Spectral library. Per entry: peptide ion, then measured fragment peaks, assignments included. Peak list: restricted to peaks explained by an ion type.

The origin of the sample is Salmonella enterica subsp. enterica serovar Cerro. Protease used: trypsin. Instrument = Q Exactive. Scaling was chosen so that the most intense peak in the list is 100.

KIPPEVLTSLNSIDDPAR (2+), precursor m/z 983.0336
175.119 12 y1,
183.149 2 IP-CO internal,
195.112 3 PP internal,
201.123 1 SL internal,
211.144 2 IP internal,
227.103 4 PE internal,
324.156 9 PPE internal,
326.172 7 PEV internal,
343.208 48 y3,
423.223 9 PPEV internal,
458.234 12 y4,
536.308 9 PPEVL internal,
573.258 3 y5,
637.360 3 PPEVLT internal,
773.380 3 y7,
813.922 4 y15^2,
853.441 2 y16-H2O^2,
853.937 4 y16-NH3^2,
862.445 80 y16^2,
862.946 100 y16^2+i,
887.423 5 y8,
1000.507 4 y9,
1087.540 7 y10,
1188.591 11 y11,
1301.670 10 y12,
1400.743 3 y13,
1529.779 3 y14,
1530.790 3 y14+i,
1626.847 7 y15,
1723.887 4 y16,
1724.885 7 y16+i
Certainty: confident

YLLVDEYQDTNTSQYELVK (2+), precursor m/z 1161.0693
215.139 9 EL-CO internal,
243.133 9 EL internal,
245.076 9 DE internal,
246.181 9 y2,
249.160 53 a2,
277.155 100 b2,
292.129 7 YQ internal,
293.113 7 EY internal,
328.187 11 LVD internal,
344.144 6 VDE internal,
359.266 10 y3,
390.239 46 b3,
407.157 4 YQD internal,
408.143 15 DEY internal,
488.308 10 y4,
651.372 14 y5,
733.375 7 b6,
866.465 17 y7,
967.510 8 y8,
1081.556 15 y9,
1152.068 8 prec-H2O^2,
1182.598 16 y10,
1280.606 3 y11-NH3,
1297.626 22 y11,
1408.667 14 y12-NH3,
1425.685 23 y12,
1588.753 22 y13,
1832.813 26 y15,
1931.906 7 y16
Certainty: probable

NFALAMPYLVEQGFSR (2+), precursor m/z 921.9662
136.076 4 imm Y,
175.119 8 y1,
185.128 5 AL internal,
186.087 4 QG internal,
219.113 3 FA internal,
234.124 12 a2,
245.093 6 b2-NH3,
256.165 5 ALA internal,
261.123 4 PY internal,
262.119 33 b2,
315.128 6 EQG internal,
333.156 47 b3,
374.206 4 PYL internal,
429.213 4 b4-NH3,
446.240 11 b4,
466.241 4 y4,
489.282 4 a5,
500.251 7 b5-NH3,
517.276 11 b5,
594.298 8 y5,
648.314 3 b6,
723.341 6 y6,
822.409 7 y7,
935.492 4 y8,
1021.525 3 b9,
1098.555 6 y9,
1177.590 3 y10-H2O,
1178.584 4 y10-NH3,
1195.611 100 y10,
1326.650 29 y11,
1397.689 30 y12,
1510.769 12 y13
Certainty: confident